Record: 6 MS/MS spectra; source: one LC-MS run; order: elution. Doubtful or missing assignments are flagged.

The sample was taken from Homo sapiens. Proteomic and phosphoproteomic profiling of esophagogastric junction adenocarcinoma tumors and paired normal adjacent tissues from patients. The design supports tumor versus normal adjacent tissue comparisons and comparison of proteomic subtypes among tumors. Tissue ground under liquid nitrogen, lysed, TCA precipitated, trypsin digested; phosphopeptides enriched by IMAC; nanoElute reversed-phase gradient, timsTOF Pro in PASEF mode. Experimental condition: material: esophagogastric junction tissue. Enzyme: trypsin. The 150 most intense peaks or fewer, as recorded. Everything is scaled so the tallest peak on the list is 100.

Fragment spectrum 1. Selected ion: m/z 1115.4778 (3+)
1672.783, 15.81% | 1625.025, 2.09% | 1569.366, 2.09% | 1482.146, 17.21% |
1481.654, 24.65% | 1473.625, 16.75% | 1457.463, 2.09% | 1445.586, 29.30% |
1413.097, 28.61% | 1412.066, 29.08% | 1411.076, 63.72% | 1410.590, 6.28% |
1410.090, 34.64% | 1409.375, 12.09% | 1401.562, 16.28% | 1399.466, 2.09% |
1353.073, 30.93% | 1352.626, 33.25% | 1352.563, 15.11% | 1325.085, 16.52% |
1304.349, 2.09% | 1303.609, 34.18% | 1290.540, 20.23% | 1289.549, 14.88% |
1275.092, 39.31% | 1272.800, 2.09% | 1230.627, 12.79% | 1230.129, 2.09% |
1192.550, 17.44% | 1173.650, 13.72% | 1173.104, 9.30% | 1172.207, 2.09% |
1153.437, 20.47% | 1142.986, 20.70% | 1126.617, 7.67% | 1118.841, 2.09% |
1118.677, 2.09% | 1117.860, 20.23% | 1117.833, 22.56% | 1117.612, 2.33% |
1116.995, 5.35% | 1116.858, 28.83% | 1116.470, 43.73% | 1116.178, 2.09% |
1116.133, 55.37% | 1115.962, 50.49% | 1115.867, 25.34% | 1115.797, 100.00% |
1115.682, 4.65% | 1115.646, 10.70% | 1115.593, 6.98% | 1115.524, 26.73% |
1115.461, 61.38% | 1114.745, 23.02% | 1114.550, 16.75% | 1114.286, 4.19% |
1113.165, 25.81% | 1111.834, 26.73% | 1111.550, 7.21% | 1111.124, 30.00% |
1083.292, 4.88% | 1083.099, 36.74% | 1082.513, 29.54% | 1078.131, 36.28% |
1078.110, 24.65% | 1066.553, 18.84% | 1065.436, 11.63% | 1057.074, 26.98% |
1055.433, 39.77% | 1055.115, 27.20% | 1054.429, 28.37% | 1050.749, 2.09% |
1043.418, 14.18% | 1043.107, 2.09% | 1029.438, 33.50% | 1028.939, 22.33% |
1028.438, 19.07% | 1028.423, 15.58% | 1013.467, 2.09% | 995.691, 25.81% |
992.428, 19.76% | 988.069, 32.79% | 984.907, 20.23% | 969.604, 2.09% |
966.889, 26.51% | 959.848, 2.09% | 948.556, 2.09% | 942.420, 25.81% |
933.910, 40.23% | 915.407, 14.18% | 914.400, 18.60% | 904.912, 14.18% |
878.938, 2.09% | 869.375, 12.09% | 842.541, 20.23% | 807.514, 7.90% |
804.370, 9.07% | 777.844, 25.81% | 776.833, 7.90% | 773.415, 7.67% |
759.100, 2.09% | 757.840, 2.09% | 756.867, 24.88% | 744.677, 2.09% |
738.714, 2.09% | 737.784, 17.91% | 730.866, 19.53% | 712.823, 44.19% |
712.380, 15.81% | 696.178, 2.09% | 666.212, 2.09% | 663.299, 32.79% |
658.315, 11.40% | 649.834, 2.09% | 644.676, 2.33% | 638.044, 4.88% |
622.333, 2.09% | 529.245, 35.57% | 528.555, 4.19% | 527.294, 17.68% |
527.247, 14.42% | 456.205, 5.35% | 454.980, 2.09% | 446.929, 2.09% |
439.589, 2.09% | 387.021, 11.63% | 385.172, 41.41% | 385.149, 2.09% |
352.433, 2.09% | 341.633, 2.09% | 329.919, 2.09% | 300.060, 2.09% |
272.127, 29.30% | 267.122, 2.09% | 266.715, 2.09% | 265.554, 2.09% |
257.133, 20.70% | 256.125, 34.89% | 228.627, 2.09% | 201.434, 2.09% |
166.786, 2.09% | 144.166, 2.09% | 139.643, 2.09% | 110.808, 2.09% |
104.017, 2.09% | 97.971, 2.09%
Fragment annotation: 992.43 -> y9, 776.83 -> y14++, 904.91 -> y17++, 984.91 -> y18++, 1028.44 -> y19++, 1352.56 -> y24++, 256.13 -> b3, 385.17 -> b4, 456.21 -> b5, 527.25 -> b6, 914.40 -> b9, 1289.55 -> b12, 1043.42 -> b10-H2O, 915.41 -> b9 M+1, 1028.94 -> y19++ M+1, 1029.44 -> y19++ M+2, 1353.07 -> y24++ M+1
Sequences that fit: {"[+42.0106]-AAAEAANC[+57.0215]IM[+15.9949]EVSC[+57.0215]GQAESSEKPNAEDMTSK": 0.90}
Mods: acetylation on the N-terminus, carbamidomethylation on C8, oxidation on M10 and carbamidomethylation on C14 | Explained intensity: 14% | Residues whose order the peaks leave open: A1-A3, C8-I9, M10-V12, G15-A17, E18-K22, P23-K31

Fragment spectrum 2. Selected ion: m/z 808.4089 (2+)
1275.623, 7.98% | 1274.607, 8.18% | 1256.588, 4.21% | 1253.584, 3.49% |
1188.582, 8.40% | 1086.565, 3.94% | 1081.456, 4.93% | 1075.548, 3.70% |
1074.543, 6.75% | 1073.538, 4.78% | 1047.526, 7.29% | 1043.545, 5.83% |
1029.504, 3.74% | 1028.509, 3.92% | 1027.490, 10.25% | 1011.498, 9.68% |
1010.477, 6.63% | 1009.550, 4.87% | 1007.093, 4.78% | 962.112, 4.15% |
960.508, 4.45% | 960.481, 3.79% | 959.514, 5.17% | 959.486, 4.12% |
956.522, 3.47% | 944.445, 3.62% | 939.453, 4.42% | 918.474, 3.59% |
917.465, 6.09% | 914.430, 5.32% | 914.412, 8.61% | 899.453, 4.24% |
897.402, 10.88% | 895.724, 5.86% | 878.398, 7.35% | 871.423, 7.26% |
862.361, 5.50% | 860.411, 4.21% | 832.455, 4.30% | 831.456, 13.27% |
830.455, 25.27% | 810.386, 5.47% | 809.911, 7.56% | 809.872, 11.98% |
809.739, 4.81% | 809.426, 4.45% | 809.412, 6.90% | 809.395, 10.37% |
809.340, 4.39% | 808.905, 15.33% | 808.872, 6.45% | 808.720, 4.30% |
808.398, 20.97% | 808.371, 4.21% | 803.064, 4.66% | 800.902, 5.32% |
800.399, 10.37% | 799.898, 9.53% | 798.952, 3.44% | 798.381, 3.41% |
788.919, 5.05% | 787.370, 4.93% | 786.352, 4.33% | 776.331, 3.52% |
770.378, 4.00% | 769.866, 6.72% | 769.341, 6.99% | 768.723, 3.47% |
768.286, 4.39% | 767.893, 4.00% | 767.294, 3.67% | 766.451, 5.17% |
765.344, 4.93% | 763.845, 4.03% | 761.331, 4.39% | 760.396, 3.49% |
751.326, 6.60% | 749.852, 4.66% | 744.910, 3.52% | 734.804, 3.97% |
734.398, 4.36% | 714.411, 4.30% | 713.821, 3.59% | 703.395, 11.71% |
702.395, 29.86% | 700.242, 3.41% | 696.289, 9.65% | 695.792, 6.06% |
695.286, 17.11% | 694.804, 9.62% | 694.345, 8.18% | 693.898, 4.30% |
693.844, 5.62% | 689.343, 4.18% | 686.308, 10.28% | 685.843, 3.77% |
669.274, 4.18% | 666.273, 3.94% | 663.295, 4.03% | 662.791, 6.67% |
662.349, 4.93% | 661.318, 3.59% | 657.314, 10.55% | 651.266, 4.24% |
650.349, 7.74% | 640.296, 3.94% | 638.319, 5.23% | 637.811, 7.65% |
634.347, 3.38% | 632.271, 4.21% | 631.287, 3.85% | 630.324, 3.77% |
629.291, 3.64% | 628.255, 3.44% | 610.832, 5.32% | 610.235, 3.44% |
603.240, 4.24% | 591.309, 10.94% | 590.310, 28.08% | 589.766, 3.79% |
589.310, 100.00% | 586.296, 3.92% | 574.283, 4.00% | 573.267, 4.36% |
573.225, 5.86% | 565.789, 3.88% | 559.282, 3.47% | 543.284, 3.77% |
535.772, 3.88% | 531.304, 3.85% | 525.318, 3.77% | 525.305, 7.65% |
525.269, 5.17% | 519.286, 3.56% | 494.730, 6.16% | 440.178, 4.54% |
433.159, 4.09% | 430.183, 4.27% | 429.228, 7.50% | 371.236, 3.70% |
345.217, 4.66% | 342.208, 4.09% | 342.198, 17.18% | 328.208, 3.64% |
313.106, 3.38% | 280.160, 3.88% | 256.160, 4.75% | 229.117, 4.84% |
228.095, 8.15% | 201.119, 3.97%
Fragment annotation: 345.22 -> y3, 589.31 -> y5, 702.40 -> y6, 830.46 -> y7, 959.49 -> y8, 1073.54 -> y9, 1274.61 -> y11, 637.81 -> y11++, 694.35 -> y12++, 229.12 -> b2, 342.20 -> b3, 429.23 -> b4, 543.28 -> b5, 657.31 -> b6, 786.35 -> b7, 914.43 -> b8, 1027.49 -> b9, 766.45 -> y7-CH4SO, 1256.59 -> y11-H2O, 629.29 -> y11-NH3++, 662.35 -> y12-CH4SO++, 685.84 -> y12-NH3++, 525.27 -> b5-H2O, 640.30 -> b6-NH3, 769.34 -> b7-NH3, 897.40 -> b8-NH3, 1010.48 -> b9-NH3, 1253.58 -> b11-H2O, 201.12 -> a2, 799.90 -> parent-NH3++, 590.31 -> y5 M+1, 591.31 -> y5 M+2, 703.40 -> y6 M+1, 800.40 -> parent-NH3++ M+1, 800.90 -> parent-NH3++ M+2, 831.46 -> y7 M+1, 832.46 -> y7 M+2, 960.48 -> y8 M+1
Sequences that fit: {"DLISNNEQLPM[+15.9949]LGR": 0.99}
Mods: oxidation on M11 | Explained intensity: 41% | Residues whose order the peaks leave open: D1-L2, P10-M11, L12-R14

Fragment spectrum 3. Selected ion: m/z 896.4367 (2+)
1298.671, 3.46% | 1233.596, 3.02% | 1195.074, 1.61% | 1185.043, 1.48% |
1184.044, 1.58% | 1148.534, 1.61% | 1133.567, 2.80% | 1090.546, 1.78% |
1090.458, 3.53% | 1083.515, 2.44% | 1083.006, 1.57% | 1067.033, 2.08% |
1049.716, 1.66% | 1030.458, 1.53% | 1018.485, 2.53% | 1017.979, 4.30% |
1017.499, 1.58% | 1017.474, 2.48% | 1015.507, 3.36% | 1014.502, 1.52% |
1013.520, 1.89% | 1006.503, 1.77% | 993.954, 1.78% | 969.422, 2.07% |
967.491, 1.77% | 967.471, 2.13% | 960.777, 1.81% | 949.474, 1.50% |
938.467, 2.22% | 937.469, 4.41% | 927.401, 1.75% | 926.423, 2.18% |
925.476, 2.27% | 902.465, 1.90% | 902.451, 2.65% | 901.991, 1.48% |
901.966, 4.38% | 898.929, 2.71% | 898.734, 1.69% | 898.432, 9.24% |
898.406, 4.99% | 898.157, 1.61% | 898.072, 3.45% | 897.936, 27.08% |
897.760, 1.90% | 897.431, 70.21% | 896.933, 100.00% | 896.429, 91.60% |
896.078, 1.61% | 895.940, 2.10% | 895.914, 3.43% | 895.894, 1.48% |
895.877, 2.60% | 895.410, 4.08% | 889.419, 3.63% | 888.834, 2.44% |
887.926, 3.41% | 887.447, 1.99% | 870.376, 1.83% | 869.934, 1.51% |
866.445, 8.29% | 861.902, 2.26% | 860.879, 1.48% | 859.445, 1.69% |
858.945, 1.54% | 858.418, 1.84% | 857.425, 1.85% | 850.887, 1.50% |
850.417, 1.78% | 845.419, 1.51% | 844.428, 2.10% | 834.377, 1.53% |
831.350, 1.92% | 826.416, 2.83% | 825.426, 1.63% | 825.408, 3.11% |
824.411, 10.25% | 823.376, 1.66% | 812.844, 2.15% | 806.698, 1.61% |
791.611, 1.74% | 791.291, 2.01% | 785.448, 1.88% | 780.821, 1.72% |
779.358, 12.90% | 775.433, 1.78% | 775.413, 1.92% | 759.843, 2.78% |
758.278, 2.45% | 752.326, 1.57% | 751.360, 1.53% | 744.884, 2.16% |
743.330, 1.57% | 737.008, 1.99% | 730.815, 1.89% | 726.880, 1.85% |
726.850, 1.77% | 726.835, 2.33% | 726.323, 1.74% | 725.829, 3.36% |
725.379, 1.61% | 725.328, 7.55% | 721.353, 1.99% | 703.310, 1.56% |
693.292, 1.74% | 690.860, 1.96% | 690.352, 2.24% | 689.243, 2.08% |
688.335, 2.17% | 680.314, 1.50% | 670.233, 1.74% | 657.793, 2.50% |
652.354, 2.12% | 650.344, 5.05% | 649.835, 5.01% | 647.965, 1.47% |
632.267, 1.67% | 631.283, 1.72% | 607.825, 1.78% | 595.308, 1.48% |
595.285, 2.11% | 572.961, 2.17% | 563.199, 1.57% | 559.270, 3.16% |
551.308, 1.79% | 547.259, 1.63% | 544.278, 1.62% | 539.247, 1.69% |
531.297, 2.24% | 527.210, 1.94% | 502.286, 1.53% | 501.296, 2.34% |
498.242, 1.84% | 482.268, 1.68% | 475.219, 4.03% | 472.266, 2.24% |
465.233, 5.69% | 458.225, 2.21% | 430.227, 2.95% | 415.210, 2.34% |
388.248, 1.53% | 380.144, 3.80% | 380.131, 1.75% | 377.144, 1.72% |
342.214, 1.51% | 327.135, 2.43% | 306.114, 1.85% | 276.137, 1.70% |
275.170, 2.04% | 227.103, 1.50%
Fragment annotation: 275.17 -> y2, 388.25 -> y3, 866.45 -> y7, 1013.52 -> y8, 1233.60 -> y10, 458.23 -> b4, 559.27 -> b5, 779.36 -> b7, 926.42 -> b8, 823.38 -> b14++, 227.10 -> b2-NH3, 430.23 -> a4, 751.36 -> a7, 898.43 -> a8, 887.93 -> parent-NH3++, 896.43 -> parent++, 896.93 -> parent++ M+1, 897.43 -> parent++ M+2, 897.94 -> parent++ M+3
Sequences that fit: {"KDDVTGYFPSMYLQK": 0.99}
Mods: none | Explained intensity: 54% | Residues whose order the peaks leave open: K1-V4, G6-Y7, P9-Y12

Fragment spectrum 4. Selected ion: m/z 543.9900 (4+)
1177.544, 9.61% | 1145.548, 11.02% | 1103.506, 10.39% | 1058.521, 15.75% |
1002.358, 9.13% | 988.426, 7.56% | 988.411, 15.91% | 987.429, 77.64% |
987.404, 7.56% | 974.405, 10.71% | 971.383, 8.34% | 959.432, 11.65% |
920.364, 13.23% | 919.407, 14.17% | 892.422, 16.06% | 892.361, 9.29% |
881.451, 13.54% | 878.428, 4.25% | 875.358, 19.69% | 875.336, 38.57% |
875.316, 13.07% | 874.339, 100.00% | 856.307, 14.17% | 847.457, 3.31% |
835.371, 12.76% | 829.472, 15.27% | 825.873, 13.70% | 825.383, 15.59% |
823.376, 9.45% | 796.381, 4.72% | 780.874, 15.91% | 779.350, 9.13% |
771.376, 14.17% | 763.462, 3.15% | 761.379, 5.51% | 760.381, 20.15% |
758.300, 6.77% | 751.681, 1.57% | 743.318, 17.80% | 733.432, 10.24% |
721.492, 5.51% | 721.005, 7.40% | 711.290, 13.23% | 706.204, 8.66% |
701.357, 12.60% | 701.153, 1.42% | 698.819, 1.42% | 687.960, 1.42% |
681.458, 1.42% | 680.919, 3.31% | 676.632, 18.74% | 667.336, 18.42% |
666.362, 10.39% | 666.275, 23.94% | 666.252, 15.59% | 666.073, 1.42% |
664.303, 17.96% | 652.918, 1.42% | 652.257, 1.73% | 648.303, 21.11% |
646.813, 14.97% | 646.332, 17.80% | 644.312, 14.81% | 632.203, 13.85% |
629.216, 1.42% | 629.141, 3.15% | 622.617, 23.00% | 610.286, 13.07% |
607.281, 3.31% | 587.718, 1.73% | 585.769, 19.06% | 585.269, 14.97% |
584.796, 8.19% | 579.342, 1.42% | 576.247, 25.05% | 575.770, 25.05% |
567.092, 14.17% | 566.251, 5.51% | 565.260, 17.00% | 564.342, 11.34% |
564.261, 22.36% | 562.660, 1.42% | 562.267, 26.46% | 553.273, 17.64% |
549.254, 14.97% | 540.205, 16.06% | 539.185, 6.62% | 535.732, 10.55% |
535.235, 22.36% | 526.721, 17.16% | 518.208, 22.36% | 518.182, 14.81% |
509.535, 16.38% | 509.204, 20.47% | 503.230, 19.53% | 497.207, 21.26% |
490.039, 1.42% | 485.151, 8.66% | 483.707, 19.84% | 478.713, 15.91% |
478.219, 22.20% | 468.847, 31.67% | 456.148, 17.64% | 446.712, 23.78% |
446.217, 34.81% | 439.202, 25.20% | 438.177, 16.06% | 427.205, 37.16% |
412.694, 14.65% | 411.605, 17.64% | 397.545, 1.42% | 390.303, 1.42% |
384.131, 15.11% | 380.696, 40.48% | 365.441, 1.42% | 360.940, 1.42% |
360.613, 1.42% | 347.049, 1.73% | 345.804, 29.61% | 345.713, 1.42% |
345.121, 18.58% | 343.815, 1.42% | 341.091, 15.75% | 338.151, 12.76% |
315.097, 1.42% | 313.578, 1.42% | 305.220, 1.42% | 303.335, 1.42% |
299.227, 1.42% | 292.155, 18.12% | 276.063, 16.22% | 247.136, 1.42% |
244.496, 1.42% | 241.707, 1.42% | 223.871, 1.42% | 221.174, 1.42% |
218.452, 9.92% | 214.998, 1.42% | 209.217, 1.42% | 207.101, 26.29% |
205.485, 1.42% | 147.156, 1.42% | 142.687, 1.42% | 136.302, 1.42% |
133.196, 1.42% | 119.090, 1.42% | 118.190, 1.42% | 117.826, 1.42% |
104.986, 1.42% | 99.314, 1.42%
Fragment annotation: 427.21 -> y3, 564.26 -> y4, 711.29 -> y5, 412.69 -> y6++, 478.22 -> y7++, 535.24 -> y8++, 698.82 -> y11++, 892.36 -> b7, 503.23 -> b8++, 760.38 -> y6-CH4SO, 380.70 -> y6-CH4SO++, 446.22 -> y7-CH4SO++, 526.72 -> y8-NH3++, 575.77 -> y9-H2O++, 576.25 -> y9-NH3++, 874.34 -> b7-H2O, 875.32 -> b7-NH3, 987.43 -> b8-H2O, 988.41 -> b8-NH3, 535.73 -> y8++ M+1, 565.26 -> y4 M+1, 761.38 -> y6-CH4SO M+1, 875.34 -> b7-H2O M+1, 988.43 -> b8-H2O M+1
Sequences that fit: {"EPDC[+57.0215]FKDIVNMLM[+15.9949]HHDR": 0.95}
Mods: carbamidomethylation on C4 and oxidation on M13 | Explained intensity: 33% | Residues whose order the peaks leave open: E1-K6, H15-R17

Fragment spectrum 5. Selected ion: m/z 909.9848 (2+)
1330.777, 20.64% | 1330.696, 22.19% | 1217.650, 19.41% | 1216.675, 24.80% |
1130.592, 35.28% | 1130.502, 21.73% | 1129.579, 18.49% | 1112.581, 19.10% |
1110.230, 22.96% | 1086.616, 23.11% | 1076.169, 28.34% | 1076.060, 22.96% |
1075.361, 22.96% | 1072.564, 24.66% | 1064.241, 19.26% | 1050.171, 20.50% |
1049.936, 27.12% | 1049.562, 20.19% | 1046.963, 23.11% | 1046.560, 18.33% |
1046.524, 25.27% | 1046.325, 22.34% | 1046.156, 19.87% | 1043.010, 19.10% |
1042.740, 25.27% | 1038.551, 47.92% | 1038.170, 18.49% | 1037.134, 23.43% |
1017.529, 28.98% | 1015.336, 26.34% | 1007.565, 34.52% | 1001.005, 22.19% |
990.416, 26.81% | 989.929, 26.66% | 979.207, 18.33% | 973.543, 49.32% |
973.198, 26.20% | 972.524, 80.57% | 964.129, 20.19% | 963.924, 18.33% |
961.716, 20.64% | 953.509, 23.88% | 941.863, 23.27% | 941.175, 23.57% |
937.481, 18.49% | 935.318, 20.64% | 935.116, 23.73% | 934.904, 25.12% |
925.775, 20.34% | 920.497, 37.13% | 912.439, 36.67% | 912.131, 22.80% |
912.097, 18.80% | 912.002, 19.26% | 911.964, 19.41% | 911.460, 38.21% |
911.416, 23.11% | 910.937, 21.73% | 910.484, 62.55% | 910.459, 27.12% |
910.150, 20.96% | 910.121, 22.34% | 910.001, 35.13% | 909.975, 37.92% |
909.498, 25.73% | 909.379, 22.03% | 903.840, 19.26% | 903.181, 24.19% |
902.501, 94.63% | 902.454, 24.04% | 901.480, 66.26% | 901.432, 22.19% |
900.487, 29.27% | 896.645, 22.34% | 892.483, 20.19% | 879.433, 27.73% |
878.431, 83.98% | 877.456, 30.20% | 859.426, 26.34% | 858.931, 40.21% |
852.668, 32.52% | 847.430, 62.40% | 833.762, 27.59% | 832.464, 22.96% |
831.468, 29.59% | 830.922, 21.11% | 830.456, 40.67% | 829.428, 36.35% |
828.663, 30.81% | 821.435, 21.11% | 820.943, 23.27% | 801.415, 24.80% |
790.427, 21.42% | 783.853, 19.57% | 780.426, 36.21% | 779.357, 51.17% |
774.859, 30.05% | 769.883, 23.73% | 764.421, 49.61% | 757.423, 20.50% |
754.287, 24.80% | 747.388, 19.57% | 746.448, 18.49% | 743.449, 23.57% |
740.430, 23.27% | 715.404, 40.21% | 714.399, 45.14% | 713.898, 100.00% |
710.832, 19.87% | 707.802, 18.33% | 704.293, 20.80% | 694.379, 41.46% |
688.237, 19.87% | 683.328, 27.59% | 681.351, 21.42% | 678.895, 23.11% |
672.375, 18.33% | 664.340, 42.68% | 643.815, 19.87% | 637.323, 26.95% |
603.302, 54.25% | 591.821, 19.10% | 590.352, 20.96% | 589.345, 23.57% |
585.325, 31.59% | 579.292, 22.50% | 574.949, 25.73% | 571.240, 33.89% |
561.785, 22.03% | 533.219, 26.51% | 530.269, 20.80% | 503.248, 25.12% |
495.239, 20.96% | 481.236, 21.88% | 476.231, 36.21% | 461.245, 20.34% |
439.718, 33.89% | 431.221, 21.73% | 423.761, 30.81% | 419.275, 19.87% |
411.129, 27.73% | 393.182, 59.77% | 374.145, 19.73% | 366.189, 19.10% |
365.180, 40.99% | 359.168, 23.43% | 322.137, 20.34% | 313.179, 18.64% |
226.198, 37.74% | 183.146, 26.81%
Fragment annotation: 476.23 -> y4, 830.46 -> y8, 972.52 -> y10, 1216.68 -> y12, 713.90 -> y14++, 764.42 -> y15++, 393.18 -> b4, 603.30 -> b6, 847.43 -> b8, 829.43 -> b8-H2O, 365.18 -> a4, 901.48 -> parent-NH3++, 909.98 -> parent++, 714.40 -> y14++ M+1
Sequences that fit: {"AGYTPIMLAALAAVEAEK": 0.90}
Mods: none | Explained intensity: 17% | Residues whose order the peaks leave open: A1-Y3, P5-I6, M7-L8, L11-V14, E15-K18

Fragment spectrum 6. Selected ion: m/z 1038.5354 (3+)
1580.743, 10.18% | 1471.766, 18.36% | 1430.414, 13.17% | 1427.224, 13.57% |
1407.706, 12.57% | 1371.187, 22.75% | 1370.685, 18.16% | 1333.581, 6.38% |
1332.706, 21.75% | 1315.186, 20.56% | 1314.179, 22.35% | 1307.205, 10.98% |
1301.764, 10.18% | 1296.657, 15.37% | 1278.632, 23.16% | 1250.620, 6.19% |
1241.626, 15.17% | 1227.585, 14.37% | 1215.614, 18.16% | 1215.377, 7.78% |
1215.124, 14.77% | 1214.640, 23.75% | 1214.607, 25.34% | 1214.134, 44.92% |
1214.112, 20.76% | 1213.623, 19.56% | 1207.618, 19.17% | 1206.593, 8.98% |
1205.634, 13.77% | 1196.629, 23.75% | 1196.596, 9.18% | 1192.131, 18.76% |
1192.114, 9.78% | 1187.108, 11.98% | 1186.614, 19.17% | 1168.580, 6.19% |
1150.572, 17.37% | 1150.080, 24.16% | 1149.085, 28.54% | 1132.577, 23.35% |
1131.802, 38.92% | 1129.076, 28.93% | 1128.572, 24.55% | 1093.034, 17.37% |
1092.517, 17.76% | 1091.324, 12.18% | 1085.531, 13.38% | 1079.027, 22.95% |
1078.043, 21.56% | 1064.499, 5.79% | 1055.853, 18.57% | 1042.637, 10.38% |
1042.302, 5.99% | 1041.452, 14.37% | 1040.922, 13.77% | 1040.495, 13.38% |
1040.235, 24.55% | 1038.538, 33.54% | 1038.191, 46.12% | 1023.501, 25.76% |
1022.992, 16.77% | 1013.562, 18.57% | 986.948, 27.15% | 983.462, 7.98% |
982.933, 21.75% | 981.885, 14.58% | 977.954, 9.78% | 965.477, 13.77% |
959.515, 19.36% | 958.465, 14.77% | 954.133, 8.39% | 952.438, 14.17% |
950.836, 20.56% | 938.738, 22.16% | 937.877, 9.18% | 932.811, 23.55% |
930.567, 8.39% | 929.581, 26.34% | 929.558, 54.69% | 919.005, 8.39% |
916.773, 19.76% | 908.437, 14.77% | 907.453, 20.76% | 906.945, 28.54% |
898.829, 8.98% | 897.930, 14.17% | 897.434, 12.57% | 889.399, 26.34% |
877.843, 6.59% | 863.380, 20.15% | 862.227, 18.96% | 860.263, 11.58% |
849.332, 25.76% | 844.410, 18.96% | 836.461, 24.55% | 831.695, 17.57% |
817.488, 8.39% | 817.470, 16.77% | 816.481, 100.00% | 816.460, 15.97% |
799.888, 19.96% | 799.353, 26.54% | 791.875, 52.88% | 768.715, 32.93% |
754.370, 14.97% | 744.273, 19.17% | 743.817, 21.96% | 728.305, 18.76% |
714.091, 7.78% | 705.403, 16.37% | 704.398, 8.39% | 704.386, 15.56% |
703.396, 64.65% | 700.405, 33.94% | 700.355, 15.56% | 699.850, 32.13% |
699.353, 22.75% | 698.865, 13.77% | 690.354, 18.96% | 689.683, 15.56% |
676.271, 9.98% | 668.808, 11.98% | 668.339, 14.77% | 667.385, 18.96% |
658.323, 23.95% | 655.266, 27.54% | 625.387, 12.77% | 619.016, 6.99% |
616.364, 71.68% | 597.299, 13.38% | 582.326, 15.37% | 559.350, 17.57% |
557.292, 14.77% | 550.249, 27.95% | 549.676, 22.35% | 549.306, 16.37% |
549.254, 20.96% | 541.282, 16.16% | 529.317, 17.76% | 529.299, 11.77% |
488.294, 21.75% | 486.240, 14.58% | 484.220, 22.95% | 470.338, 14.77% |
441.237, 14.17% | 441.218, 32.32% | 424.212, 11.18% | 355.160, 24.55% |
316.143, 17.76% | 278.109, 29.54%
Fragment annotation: 559.35 -> y5, 616.36 -> y6, 703.40 -> y7, 816.48 -> y8, 929.56 -> y9, 700.41 -> y13++, 1296.66 -> b12, 699.35 -> b13++, 1093.03 -> b20++, 1186.61 -> y23-NH3++, 1278.63 -> b12-H2O, 690.35 -> b13-H2O++, 1038.54 -> parent+++, 699.85 -> b13++ M+1, 700.36 -> b13++ M+2, 704.40 -> y7 M+1, 817.49 -> y8 M+1, 930.57 -> y9 M+1, 1187.11 -> y23-NH3++ M+1
Sequences that fit: {"FPEHTIMAGNVVTGEMVEELILSGADIIK": 0.50, "FPQHTIMAGNVVTGEMVEELILSGADIIK at M+1": 0.35}
More than one sequence is compatible with the scan.